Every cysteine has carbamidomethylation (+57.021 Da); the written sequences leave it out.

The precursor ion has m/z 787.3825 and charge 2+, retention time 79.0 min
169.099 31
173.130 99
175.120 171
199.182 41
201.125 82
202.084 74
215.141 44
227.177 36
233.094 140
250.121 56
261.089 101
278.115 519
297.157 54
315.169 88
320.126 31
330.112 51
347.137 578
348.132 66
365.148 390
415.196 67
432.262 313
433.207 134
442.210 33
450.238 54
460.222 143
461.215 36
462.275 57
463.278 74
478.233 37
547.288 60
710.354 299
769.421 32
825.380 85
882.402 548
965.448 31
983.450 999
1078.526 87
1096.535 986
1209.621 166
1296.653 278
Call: YNSILTGDYDSAVR
Conf.: 99%
Elemental formula: C68H104N18O25 | Calculated mass: 1572.7420 Da | Mass error: +5.4 ppm | Bond coverage: 10 of 13 | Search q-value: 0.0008 | Precursor neutral mass: 1572.750 Da | Cleavage: one end was not made by the enzyme
Annotated peaks: 175.120 = y1 | 432.262 = y4 | 547.288 = y5 | 710.354 = y6 | 825.380 = y7 | 882.402 = y8 | 983.450 = y9 | 1096.535 = y10 | 1209.621 = y11 | 1296.653 = y12 | 278.115 = b2 | 365.148 = b3 | 478.233 = b4 | 965.448 = y9-18 | 1078.526 = y10-18 | 261.089 = b2-17 | 347.137 = b3-18 | 460.222 = b4-18 | 250.121 = a2 | 450.238 = a4 | 173.130 = internal-SI-28 | 199.182 = internal-IL-28 | 201.125 = internal-SI | 202.084 = internal-NS | 215.141 = internal-LT | 227.177 = internal-IL | 297.157 = internal-NSI-18 | 315.169 = internal-NSI

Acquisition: Origin (species): Bombyx mori. Conditions of this sample: material: whole animal; time: egg, freshly laid (white); stage: egg. Digested with trypsin. MS instrument: Orbitrap Exploris 480 | fragmentation: HCD.